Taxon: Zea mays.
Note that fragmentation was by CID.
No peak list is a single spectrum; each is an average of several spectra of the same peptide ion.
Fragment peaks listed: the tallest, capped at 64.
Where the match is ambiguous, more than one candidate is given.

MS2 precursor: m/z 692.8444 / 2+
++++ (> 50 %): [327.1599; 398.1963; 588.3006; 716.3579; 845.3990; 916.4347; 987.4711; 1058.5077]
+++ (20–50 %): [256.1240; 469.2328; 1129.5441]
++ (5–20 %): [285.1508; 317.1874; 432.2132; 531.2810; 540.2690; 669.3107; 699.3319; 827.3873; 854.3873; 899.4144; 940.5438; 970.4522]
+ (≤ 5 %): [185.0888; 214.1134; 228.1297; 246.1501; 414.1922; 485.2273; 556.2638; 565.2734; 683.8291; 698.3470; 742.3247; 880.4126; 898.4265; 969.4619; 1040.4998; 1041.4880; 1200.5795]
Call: (+42.01)-AAAAAAAEQGVDAAR - 0.99
Calculated monoisotopic mass: 1383.6743 Da; Intensity explained: 99%
Fragment assignments: 246.1501 (y2), 317.1874 (y3), 432.2132 (y4), 531.2810 (y5), 588.3006 (y6), 716.3579 (y7), 845.3990 (y8), 916.4347 (y9), 987.4711 (y10), 1058.5077 (y11), 1129.5441 (y12), 565.2734 (y12 2+), 1200.5795 (y13), 185.0888 (b2), 256.1240 (b3), 327.1599 (b4), 398.1963 (b5), 469.2328 (b6), 540.2690 (b7), 669.3107 (b8), 854.3873 (b10), 698.3470 (y7-H2O), 699.3319 (y7-NH3), 827.3873 (y8-H2O), 414.1922 (y8-H2O 2+), 898.4265 (y9-H2O), 899.4144 (y9-NH3), 969.4619 (y10-H2O), 970.4522 (y10-NH3), 485.2273 (y10-H2O 2+), 1040.4998 (y11-H2O), 1041.4880 (y11-NH3), 556.2638 (y12-H2O 2+), 228.1297 (a3), 683.8291 (p-H2O 2+), 214.1134 (AAA internal), 285.1508 (QGV internal)